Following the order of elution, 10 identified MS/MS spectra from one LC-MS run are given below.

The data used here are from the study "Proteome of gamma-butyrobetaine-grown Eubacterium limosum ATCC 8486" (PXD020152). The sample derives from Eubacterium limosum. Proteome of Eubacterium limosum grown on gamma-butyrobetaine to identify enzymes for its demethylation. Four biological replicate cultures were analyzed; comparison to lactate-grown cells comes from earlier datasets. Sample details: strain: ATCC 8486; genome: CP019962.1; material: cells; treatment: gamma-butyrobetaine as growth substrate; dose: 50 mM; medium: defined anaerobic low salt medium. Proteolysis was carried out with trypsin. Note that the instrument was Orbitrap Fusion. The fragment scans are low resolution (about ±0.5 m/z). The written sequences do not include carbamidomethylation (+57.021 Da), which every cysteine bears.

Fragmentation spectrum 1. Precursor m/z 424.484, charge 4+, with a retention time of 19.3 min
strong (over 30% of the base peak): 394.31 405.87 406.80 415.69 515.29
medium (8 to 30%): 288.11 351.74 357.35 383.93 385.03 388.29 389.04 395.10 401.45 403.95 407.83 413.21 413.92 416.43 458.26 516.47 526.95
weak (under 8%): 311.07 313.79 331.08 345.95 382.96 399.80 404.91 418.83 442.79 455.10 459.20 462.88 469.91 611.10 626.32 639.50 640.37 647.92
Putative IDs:
#1 HKKPSQAM(ox)QQGGIIR	near certain
Calculated monoisotopic mass: 1693.9046 Da
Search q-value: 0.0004
Protein's organism: Eubacterium limosum
Fragment ions: 288.11 -> y2 | 401.45 -> y3 | 458.26 -> y4 | 515.29 -> y5 | 394.31 -> b3 | 462.88 -> b8^2 | 526.95 -> b9^2 | 351.74 -> b9^3 | 647.92 -> b12^2 | 626.32 -> y6-NH3 | 459.20 -> y4 iso1 | 516.47 -> y5 iso1

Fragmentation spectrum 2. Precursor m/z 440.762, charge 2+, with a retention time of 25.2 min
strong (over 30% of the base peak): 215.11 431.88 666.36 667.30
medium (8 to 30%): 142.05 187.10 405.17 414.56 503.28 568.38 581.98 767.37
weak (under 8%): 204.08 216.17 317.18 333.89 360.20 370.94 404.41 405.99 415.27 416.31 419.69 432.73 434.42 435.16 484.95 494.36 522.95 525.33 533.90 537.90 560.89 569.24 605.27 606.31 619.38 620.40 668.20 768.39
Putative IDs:
#1 ITYSVIGK	near certain
Calculated monoisotopic mass: 879.5066 Da
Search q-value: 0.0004
Fragment ions: 204.08 -> y2 | 317.18 -> y3 | 416.31 -> y4 | 503.28 -> y5 | 666.36 -> y6 | 767.37 -> y7 | 215.11 -> b2 | 360.20 -> b3-H2O | 187.10 -> a2 or y2-NH3 | 431.88 -> precursor-H2O^2 | 667.30 -> y6 iso1 | 768.39 -> y7 iso1

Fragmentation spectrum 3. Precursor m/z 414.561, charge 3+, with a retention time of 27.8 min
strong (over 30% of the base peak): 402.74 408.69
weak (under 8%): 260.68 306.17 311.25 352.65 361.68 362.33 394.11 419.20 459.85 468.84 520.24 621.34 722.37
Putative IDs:
#1 AHIGELTTLMR	very likely
Calculated monoisotopic mass: 1240.6598 Da
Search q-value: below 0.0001
Fragment ions: 306.17 -> y2 | 419.20 -> y3 | 520.24 -> y4 | 260.68 -> y4^2 | 722.37 -> b7 | 361.68 -> b7^2 | 468.84 -> b9^2 | 459.85 -> b9-H2O^2 | 408.69 -> precursor-H2O^3

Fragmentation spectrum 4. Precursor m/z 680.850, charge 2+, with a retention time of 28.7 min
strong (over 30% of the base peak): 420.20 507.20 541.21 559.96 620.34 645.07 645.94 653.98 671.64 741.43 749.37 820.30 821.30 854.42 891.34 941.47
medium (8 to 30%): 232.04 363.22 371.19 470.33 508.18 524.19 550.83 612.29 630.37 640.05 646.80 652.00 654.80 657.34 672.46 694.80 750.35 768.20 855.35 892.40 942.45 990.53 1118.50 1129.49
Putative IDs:
#1 LEQVAAEISGMGR	near certain
Calculated monoisotopic mass: 1359.6816 Da
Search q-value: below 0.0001
Fragment ions: 232.04 -> y2 | 363.22 -> y3 | 420.20 -> y4 | 507.20 -> y5 | 620.34 -> y6 | 749.37 -> y7 | 820.30 -> y8 | 891.34 -> y9 | 990.53 -> y10 | 1118.50 -> y11 | 559.96 -> y11^2 | 371.19 -> b3 | 470.33 -> b4 | 541.21 -> b5 | 612.29 -> b6 | 741.43 -> b7 | 854.42 -> b8 | 941.47 -> b9 | 1129.49 -> b11 | 550.83 -> y11-H2O^2 | 524.19 -> b5-NH3 | 671.64 -> precursor-H2O^2 | 508.18 -> y5 iso1 | 750.35 -> y7 iso1 | 821.30 -> y8 iso1 | 855.35 -> b8 iso1 | 892.40 -> y9 iso1 | 942.45 -> b9 iso1

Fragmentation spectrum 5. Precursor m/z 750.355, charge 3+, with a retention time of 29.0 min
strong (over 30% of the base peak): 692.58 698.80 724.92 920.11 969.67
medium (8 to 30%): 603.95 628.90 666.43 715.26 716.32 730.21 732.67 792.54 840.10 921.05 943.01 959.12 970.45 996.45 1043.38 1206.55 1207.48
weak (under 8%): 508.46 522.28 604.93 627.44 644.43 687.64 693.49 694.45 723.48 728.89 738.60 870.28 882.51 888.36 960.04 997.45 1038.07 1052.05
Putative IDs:
#1 SSHVCFSTHPLSQDGYLWK	near certain
Calculated monoisotopic mass: 2248.0371 Da
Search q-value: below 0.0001
Fragment ions: 666.43 -> y5 | 996.45 -> y8 | 1206.55 -> y10 | 603.95 -> y10^2 | 840.10 -> y14^2 | 920.11 -> y15^2 | 969.67 -> y16^2 | 1038.07 -> y17^2 | 692.58 -> y17^3 | 1043.38 -> b9 | 522.28 -> b9^2 | 627.44 -> b11^2 | 792.54 -> b14^2 | 959.12 -> b17^2 | 1052.05 -> b18^2 | 888.36 -> b8-H2O | 997.45 -> y8 iso1 | 1207.48 -> y10 iso1

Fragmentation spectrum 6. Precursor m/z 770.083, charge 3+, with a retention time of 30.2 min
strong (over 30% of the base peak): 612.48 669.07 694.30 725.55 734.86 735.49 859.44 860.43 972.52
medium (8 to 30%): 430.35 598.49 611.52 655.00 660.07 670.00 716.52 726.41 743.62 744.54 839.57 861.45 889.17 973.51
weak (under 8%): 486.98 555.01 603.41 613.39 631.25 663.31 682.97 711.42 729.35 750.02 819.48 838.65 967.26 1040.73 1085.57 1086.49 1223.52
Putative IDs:
#1 LDTSDVKPTEHILPVQNVFR	very likely
Calculated monoisotopic mass: 2307.2223 Da
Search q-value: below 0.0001
Protein's organism: Eubacterium limosum
Fragment ions: 663.31 -> y5 | 859.44 -> y7 | 430.35 -> y7^2 | 972.52 -> y8 | 486.98 -> y8^2 | 1085.57 -> y9 | 839.57 -> y14^2 | 889.17 -> y15^2 | 1040.73 -> y18^2 | 694.30 -> y18^3 | 631.25 -> b6 | 1086.49 -> b10 | 1223.52 -> b11 | 612.48 -> b11^2 | 669.07 -> b12^2 | 725.55 -> b13^2 | 660.07 -> b12-H2O^2 | 716.52 -> b13-H2O^2 | 860.43 -> y7 iso1 | 973.51 -> y8 iso1

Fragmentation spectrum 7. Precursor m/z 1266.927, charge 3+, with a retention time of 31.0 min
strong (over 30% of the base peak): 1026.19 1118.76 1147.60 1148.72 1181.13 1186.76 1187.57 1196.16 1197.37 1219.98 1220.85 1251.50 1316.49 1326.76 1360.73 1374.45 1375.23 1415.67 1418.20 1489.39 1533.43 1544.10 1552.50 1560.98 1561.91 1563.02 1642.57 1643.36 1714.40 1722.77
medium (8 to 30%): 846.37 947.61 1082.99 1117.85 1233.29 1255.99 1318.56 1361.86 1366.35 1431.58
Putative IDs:
#1 AAVNCYGSNDVQEGVAIMHHEGVNVSITGNSTNPTR	very likely
Calculated monoisotopic mass: 3797.7486 Da
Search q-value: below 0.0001
Protein's organism: Eubacterium limosum
Fragment ions: 846.37 -> y8 | 947.61 -> y9 | 1147.60 -> y11 | 1360.73 -> y13 | 1026.19 -> y19^2 | 1082.99 -> y20^2 | 1117.85 -> y21^2 | 1196.16 -> y23^2 | 1374.45 -> y26^2 | 1431.58 -> y27^2 | 1560.98 -> y30^2 | 1642.57 -> y31^2 | 1722.77 -> y32^2 | 1186.76 -> y33^3 | 1326.76 -> b25^2 | 1219.98 -> b23^2 or y34^3 | 1361.86 -> y13 iso1

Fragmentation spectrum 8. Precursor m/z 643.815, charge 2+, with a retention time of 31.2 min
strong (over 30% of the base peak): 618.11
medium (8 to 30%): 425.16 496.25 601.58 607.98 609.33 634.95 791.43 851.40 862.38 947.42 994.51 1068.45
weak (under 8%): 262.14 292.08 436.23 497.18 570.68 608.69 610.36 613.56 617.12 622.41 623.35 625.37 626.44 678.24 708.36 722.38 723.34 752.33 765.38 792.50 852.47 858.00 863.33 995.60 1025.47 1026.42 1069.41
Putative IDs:
#1 AFGCELLAYSR	near certain
Calculated monoisotopic mass: 1285.6125 Da
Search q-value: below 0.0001
Fragment ions: 262.14 -> y2 | 425.16 -> y3 | 496.25 -> y4 | 609.33 -> y5 | 722.38 -> y6 | 851.40 -> y7 | 1068.45 -> y9 | 436.23 -> b4 | 678.24 -> b6 | 791.43 -> b7 | 862.38 -> b8 | 1025.47 -> b9 | 994.51 -> y8-NH3 | 634.95 -> precursor-H2O^2 | 497.18 -> y4 iso1 | 610.36 -> y5 iso1 | 723.34 -> y6 iso1 | 792.50 -> b7 iso1 | 852.47 -> y7 iso1 | 863.33 -> b8 iso1 | 995.60 -> y8-NH3 iso1 | 1026.42 -> b9 iso1 | 1069.41 -> y9 iso1

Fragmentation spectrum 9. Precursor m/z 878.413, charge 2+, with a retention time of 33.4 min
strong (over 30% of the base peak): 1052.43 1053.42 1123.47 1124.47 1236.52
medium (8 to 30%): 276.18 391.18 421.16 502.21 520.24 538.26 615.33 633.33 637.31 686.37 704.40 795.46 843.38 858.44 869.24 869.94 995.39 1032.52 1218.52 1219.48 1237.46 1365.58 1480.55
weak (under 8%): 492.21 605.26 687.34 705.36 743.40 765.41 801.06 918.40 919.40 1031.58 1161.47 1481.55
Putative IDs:
#1 TGFDVIAGDDQVFDTR	near certain
Calculated monoisotopic mass: 1754.8111 Da
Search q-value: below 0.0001
Fragment ions: 276.18 -> y2 | 391.18 -> y3 | 538.26 -> y4 | 637.31 -> y5 | 765.41 -> y6 | 995.39 -> y8 | 1052.43 -> y9 | 1123.47 -> y10 | 1236.52 -> y11 | 421.16 -> b4 | 520.24 -> b5 | 633.33 -> b6 | 704.40 -> b7 | 1218.52 -> b12 | 1365.58 -> b13 | 1480.55 -> b14 | 502.21 -> b5-H2O | 615.33 -> b6-H2O | 686.37 -> b7-H2O | 743.40 -> b8-H2O | 858.44 -> b9-H2O | 492.21 -> a5 | 605.26 -> a6 | 869.24 -> precursor-H2O^2 | 705.36 -> b7 iso1 | 1053.42 -> y9 iso1 | 1124.47 -> y10 iso1 | 1219.48 -> b12 iso1 | 1237.46 -> y11 iso1 | 1481.55 -> b14 iso1

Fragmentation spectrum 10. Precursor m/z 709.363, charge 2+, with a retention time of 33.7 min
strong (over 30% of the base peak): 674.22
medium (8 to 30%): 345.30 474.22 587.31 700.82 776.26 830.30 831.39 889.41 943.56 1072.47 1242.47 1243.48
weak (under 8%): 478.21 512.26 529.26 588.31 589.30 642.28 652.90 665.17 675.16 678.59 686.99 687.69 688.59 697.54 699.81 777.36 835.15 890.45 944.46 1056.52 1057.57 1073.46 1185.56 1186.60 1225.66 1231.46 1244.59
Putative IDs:
#1 SVDNLINAIEDSK	very likely
#2 ACEIINELEGIR as its M+1 isotope	long shot
Calculated monoisotopic mass: 1416.7096 Da
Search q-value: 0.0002
Protein's organism: Eubacterium limosum
Fragment ions (top candidate): 478.21 -> y4 | 776.26 -> y7 | 889.41 -> y8 | 1231.46 -> y11 | 529.26 -> b5 | 642.28 -> b6 | 512.26 -> b5-NH3 | 777.36 -> y7 iso1 | 890.45 -> y8 iso1